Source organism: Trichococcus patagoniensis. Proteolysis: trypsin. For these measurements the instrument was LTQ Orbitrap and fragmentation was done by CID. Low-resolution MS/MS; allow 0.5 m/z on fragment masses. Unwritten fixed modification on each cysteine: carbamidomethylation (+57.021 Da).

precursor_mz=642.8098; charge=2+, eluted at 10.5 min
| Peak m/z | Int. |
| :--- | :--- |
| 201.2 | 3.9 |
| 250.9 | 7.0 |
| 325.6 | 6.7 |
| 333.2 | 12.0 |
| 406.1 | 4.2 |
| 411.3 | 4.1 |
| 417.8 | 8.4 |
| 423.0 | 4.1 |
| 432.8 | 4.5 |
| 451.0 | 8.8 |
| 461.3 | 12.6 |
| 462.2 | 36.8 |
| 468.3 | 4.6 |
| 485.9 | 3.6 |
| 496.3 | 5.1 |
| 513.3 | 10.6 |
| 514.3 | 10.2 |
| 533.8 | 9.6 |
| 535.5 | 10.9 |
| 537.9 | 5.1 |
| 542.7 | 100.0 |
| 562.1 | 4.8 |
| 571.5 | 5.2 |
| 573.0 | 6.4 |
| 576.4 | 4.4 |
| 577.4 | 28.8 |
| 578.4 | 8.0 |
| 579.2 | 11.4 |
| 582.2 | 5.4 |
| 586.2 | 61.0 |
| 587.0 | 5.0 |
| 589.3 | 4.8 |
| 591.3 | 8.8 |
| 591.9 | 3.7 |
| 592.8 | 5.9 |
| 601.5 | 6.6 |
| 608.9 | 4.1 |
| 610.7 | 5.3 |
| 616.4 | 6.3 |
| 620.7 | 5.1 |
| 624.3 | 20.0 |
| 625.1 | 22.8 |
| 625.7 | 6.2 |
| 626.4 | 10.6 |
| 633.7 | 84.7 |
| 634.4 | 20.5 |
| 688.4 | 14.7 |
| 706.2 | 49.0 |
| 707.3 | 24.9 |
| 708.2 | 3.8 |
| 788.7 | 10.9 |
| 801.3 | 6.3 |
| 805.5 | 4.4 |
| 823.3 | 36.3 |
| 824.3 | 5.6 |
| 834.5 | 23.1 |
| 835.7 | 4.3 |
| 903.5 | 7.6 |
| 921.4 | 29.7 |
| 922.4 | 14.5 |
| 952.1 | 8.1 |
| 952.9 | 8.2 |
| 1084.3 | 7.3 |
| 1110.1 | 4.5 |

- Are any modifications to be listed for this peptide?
  No, nothing to report.

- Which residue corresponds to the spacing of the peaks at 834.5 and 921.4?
  The spacing of 86.9 matches serine (S), whose residue mass is 87.0.

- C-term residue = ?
  Residue: arginine (R).

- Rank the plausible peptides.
  LSYSKEDESAR [high]

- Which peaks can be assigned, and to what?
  [(333.2, "y3"), (462.2, "y4"), (577.4, "y5"), (706.2, "y6"), (834.5, "y7"), (417.8, "y7 2+"), (921.4, "y8"), (461.3, "y8 2+"), (1084.3, "y9"), (542.7, "y9 2+"), (586.2, "y10 2+"), (201.2, "b2"), (451.0, "b4"), (579.2, "b5"), (823.3, "b7"), (903.5, "y8-H2O"), (533.8, "y9-H2O 2+"), (562.1, "b5-NH3"), (423.0, "a4"), (633.7, "parent-H2O 2+"), (578.4, "y5 13C"), (707.3, "y6 13C"), (824.3, "b7 13C"), (835.7, "y7 13C"), (922.4, "y8 13C")]

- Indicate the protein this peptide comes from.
  Allantoate deiminase (C8U37_10388, A0A2T5IPF5), residues 30 to 40.